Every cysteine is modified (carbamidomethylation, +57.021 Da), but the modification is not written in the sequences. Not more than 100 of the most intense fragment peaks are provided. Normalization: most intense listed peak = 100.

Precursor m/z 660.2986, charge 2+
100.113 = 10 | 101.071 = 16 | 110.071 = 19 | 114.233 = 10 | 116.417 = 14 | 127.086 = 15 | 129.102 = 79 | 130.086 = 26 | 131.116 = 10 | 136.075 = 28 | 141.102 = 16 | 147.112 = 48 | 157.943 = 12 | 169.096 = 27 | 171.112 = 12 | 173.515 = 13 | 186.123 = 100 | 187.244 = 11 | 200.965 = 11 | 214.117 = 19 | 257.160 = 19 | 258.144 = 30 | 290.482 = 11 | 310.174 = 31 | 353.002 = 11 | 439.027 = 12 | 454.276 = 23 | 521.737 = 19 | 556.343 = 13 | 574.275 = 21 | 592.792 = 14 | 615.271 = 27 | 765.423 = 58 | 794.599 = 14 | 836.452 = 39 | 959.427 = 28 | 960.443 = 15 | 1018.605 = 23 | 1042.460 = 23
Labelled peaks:
129.102 y1-H2O
130.086 y1-NH3
136.075 immonium Y
147.112 y1
186.123 a2
214.117 b2
310.174 y2
Ranking:
#1 NVM[Oxidation]ASFNTEYK (confidence 0.90)
Mods: oxidation on M3
Chemical formula: C57H86N14O20S
Explained intensity: 36%
Cleavages seen: 3 of 10
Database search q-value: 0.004
Protein: Putative peptidase (tldD, A0A0K2GAC9)

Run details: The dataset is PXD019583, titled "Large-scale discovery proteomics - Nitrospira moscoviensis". The origin of the sample is Nitrospira moscoviensis. Conditions of this sample: run type: fraction series; strain: M-1; genome: NZ_CP011801.1; material: cells; medium: NOB mineral salts medium with nitrite; setting: membrane bioreactor, steady state; extract: soluble protein fraction, high pH reversed-phase fractionated; fraction: high pH fraction 4. Enzyme: trypsin. Instrument for these spectra: Q Exactive.